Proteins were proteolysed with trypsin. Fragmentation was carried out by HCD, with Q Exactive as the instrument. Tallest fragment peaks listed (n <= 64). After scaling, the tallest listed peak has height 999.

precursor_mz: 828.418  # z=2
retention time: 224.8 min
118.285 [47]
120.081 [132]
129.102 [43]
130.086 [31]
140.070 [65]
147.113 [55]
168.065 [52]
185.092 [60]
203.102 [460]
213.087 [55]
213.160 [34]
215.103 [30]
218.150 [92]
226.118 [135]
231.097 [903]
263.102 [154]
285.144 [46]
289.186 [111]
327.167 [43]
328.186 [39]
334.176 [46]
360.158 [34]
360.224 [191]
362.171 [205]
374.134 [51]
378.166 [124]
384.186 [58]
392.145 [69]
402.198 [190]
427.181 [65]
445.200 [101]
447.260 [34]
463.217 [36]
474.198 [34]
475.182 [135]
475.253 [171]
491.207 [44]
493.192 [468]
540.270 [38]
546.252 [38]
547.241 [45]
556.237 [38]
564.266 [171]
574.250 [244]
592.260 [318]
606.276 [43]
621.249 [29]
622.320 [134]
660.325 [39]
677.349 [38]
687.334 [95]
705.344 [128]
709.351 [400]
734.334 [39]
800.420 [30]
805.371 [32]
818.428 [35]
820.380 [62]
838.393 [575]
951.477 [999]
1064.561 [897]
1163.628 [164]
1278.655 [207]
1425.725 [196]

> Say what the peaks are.
147.113 → y1
218.150 → y2
289.186 → y3
360.224 → y4
475.253 → y5
622.320 → y6
709.351 → y7
838.393 → y8
951.477 → y9
1064.561 → y10
1163.628 → y11
1278.655 → y12
1425.725 → y13
231.097 → b2
378.166 → b3
493.192 → b4
592.260 → b5
705.344 → b6
818.428 → b7
129.102 → y1-H2O
130.086 → y1-NH3
820.380 → y8-H2O
213.087 → b2-H2O
360.158 → b3-H2O
475.182 → b4-H2O
574.250 → b5-H2O
687.334 → b6-H2O
800.420 → b7-H2O
203.102 → a2
564.266 → a5
677.349 → a6
213.160 → VI internal
215.103 → DV internal
263.102 → FD internal
328.186 → DVI internal
362.171 → FDV internal
374.134 → EFD-H2O internal
392.145 → EFD internal
120.081 → imm F

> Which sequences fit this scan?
{"TEFDVILESFDAAAK": 0.90}

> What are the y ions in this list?
y1, y2, y3, y4, y5, y6, y7, y8, y9, y10, y11, y12 and y13.

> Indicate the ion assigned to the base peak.
m/z: 951.477 | Ion: y9 | Description: the last 9 residues (LESFDAAAK), charge 1+

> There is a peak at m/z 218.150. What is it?
Peak m/z 218.150 -> y2: the last 2 residues (AK), charge 1+.

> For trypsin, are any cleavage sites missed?
None present.